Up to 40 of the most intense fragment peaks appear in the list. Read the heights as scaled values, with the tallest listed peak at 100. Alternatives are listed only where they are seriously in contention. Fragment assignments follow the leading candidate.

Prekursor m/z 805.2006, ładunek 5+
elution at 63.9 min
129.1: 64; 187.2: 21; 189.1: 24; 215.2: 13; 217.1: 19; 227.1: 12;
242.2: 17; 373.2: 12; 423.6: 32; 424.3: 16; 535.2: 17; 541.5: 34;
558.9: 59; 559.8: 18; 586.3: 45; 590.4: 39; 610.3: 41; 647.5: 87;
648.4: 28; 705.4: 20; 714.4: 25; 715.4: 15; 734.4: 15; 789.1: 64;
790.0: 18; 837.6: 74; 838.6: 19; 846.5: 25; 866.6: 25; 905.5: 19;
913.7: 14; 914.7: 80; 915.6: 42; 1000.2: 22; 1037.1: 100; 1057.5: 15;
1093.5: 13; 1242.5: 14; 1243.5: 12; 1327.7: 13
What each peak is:
705.4 → y13^2
217.1 → b2
1242.5 → b12
129.1 → y1-H2O
189.1 → a2
866.6 → y17^2 or y25^3
1243.5 → b12 isotope
Leading candidate: SEGTFGIHVAENPSIQLLEGNPGPPADPDGGPRPQ(deam)ADRK - 35% or SEGTFGIHVAENPSIQLLEGNPGPPADPDGGPRPQADRK picked at isotope +1 - 15% or SEGTFGIHVAEN(deam)PSIQLLEGNPGPPADPDGGPRPQADRK - 10% or SEGTFGIHVAENPSIQLLEGN(deam)PGPPADPDGGPRPQADRK - 5% or anything else - 35%
Neutral mass: 4020.967 Da

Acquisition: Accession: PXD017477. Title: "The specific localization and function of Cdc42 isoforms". Sample organism: Homo sapiens. The study asks whether the two splice isoforms of CDC42, the ubiquitous (CDC42u) and the brain isoform (CDC42b), bind different partners. GFP-tagged constitutively active forms of each isoform, and a GFP-only control, were expressed in HEK cells and pulled down with GFP-Trap beads. Co-precipitated proteins were identified by LC-MS/MS with 4 replicates per condition. Enzyme used for proteolysis: trypsin. Spectra were acquired by HCD fragmentation; the instrument was Orbitrap Fusion. Expect fragment mass errors of up to 0.5 m/z.